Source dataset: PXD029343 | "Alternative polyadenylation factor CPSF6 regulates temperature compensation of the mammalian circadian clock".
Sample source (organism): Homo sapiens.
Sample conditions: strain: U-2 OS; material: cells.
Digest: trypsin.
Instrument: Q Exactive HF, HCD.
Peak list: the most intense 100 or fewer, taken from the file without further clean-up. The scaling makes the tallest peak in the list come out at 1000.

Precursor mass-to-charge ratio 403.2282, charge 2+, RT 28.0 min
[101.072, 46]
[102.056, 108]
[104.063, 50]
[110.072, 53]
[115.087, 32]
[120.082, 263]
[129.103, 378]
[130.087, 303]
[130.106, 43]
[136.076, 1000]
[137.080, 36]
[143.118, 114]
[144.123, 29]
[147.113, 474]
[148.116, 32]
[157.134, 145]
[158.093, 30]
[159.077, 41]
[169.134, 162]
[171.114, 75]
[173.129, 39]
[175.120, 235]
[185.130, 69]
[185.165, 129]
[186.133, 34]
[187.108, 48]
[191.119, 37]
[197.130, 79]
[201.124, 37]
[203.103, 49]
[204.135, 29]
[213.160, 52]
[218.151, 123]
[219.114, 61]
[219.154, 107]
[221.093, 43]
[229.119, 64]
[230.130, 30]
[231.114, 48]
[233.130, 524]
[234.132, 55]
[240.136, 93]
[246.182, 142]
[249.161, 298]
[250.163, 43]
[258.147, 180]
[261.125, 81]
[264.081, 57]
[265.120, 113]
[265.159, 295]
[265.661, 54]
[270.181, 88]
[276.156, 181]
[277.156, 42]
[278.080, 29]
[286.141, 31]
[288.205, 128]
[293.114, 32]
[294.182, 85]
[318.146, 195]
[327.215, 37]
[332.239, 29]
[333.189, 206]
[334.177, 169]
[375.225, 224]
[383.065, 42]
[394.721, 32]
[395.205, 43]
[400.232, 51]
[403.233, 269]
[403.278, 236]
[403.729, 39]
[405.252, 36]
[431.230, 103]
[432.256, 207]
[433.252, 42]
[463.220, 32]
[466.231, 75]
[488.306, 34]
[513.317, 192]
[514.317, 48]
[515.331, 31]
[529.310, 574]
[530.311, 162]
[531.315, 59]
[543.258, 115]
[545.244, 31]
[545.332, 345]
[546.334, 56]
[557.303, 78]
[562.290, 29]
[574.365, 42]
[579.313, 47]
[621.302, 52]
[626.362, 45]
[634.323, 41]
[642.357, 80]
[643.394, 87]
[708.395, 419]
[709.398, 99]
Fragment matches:
y1	147.113
y2	276.156
y3	375.225
y4	488.306
y5	545.332
y6	708.395
b2	261.125
b3	318.146
b4	431.230
y1-H2O	129.103
y1-NH3	130.087
y2-H2O	258.147
a2	233.130
a4	403.233
GIV internal	270.181
YGI internal	334.177
E immonium	102.056
Y immonium	136.076
y1-H2O 13C	130.106
Y immonium 13C	137.080
y1 13C	148.116
a2 13C	234.132
y5 13C	546.334
y6 13C	709.398
Top hit: PYGIVEK
Reliability: high
Formula: C38H60N8O11
Error: +4.6 ppm
Taxon: Homo sapiens
Observed mass: 804.442 Da
Stretches of unproven order: none